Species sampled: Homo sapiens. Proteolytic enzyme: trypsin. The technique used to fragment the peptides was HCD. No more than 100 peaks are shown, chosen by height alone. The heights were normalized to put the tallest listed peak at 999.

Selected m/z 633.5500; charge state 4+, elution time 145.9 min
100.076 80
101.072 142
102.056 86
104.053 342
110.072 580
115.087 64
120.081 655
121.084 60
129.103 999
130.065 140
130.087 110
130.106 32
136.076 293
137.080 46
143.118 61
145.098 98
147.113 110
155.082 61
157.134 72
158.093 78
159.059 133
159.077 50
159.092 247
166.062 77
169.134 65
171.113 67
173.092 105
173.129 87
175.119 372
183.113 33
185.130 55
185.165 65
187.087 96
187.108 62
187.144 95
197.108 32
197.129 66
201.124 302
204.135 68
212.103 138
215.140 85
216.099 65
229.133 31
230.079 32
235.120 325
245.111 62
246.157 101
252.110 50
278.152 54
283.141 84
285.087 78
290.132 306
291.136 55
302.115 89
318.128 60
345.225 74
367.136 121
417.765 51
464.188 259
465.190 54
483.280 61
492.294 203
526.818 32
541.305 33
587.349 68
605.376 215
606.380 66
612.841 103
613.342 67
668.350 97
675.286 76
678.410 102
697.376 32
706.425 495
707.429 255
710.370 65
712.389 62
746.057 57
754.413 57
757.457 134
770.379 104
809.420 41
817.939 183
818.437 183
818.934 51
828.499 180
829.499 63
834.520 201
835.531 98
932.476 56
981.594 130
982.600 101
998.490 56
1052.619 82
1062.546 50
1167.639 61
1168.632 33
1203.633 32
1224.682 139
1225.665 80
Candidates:
1. MWDPHN[+0.9840]DPNAQGDAFKTLFVAR, highly likely, 85%
2. MWDPHNDPNAQGDAFKTLFVAR as its M+1 isotope, less likely, 10%
Modifications: deamidation on N6
Explained intensity: 56%
Protein match: U1 small nuclear ribonucleoprotein 70 kDa (SNRNP70, P08621)
Residues: 88-109
Neutral mass: 2530.171 Da
Stretches of unproven order: M1-W2, D3-D7, P8-N9, A10-Q11
Identified fragments for the leading candidate: 101.072 [Imm-Q], 104.053 [Imm-M], 110.072 [Imm-H], 120.081 [Imm-F], 121.084 [Imm-F iso1], 143.118 [int. VA-28], 158.093 [y1-17], 159.092 [Imm-W], 171.113 [int. VA], 175.119 [y1], 187.144 [int. TL-28], 197.129 [int. TL-18], 212.103 [int. PN], 215.140 [int. TL], 229.133 [y2-17], 235.120 [int. PH], 246.157 [y2], 283.141 [int. PNA], 290.132 [a2], 291.136 [a2 iso1], 302.115 [int. WD], 318.128 [b2], 345.225 [y3], 417.765 [y7^2], 492.294 [y4], 526.818 [y9^2], 605.376 [y5], 606.380 [y5 iso1], 612.841 [y11^2], 613.342 [y11^2 iso1], 668.350 [y12-17^2], 706.425 [y6], 707.429 [y6 iso1], 712.389 [y13^2], 809.420 [y15-17^2], 817.939 [y15^2], 818.437 [y15^2 iso1], 818.934 [y15^2 iso2], 834.520 [y7], 835.531 [y7 iso1], 981.594 [y8], 982.600 [y8 iso1], 1052.619 [y9], 1167.639 [y10], 1168.632 [y10 iso1], 1224.682 [y11]